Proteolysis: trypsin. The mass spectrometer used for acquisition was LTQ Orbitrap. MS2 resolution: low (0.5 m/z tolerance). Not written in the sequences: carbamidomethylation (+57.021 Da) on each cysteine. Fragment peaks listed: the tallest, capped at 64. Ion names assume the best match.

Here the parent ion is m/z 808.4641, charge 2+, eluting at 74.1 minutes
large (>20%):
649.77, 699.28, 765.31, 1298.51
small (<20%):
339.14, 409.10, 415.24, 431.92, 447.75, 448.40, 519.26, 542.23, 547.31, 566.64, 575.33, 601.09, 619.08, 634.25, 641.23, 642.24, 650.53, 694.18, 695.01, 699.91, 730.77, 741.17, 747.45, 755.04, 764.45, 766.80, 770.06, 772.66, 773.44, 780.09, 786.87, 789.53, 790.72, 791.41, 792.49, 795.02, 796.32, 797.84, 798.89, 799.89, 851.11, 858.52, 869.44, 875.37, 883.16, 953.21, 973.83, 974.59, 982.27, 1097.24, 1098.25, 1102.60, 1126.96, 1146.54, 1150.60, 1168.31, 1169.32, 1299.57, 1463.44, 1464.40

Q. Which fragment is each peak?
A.
- y(4)+, 448.40
- y(5)+ +A, 519.26
- y(6)+ +D, 634.25
- y(7)+ +L, 747.45
- y(8)+ +Q, 875.37
- y(9)+ +V, 974.59
- y(10)+ +Q, 1102.60
- y(12)+ +PV, 1298.51
- y(12)++, 649.77
- y(13)++ +V, 699.28
- y(14)++ +M, 765.31
- b(7)+, 741.17
- b(10)+ +QLD, 1097.24
- b(11)+ +A, 1168.31
- y(8)-NH3+, 858.52
- b(11)-H2O+, 1150.60
- b(10)+ 13C, 1098.25
- b(11)+ 13C, 1169.32
- y(12)+ 13C, 1299.57

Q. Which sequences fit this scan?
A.
1. SMVPVQVQLDAPVVK(+6)	high

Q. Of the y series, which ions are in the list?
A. y4, y5, y6, y7, y8, y9, y10, y12, y13 and y14.

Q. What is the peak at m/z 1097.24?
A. Assignment for m/z 1097.24: b(10)+, i.e. the first 10 residues (SMVPVQVQLD), charge 1+.